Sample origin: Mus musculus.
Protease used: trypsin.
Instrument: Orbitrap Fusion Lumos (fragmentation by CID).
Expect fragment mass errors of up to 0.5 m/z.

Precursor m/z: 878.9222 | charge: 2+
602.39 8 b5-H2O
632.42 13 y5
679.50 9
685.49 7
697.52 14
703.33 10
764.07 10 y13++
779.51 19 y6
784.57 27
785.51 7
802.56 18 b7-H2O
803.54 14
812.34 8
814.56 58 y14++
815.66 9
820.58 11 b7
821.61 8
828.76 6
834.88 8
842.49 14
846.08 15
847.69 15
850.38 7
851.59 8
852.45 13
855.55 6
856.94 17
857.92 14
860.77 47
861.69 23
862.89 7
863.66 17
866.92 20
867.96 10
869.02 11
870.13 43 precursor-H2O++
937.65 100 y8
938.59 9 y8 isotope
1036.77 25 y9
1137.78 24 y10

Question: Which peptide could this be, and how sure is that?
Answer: ETFNQTVGTFDELQK - 0.99

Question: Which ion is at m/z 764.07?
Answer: m/z 764.07 is assigned as y13++, that is, the last 13 residues (FNQTVGTFDELQK), charge 2+.